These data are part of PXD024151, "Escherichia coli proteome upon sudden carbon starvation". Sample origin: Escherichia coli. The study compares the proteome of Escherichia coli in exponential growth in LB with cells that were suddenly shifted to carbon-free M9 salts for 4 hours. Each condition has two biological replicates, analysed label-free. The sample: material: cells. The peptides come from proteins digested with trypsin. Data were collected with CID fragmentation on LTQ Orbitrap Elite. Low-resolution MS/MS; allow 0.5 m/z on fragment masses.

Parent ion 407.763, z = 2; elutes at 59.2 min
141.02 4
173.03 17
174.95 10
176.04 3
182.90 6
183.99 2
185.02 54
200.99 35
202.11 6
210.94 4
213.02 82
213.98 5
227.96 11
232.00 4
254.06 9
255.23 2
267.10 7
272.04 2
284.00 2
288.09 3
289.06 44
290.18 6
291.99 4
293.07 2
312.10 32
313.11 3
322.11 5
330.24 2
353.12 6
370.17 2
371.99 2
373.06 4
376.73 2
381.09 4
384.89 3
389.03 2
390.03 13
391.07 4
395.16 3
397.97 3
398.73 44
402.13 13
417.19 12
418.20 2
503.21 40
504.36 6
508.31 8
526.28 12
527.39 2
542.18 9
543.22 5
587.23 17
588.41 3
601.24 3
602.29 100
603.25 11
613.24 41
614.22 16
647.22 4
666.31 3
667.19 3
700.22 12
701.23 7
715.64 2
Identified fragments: y6 = 602.29; b2 = 213.02; a2 = 185.02; p-H2O^2 = 398.73; y3 = 289.06; y5 = 503.21; b3 = 312.10; y4 = 402.13; b5 = 526.28; y6 M+1 = 603.25; y1 = 174.95; b5-H2O = 508.31; y5 M+1 = 504.36; y2 = 232.00; b4-H2O = 395.16; y3-NH3 = 272.04; b5 M+1 = 527.39
Proposed peptides: {"VLVTLGGR": "99%"}
Modified residues: none
Calculated mass: 813.5072 Da
Backbone bonds with an ion: 6 of 7
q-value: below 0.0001
From protein: Ferrichrome outer membrane transporter/phage receptor (fhuA, P06971)
Stretches of unproven order: V1-L2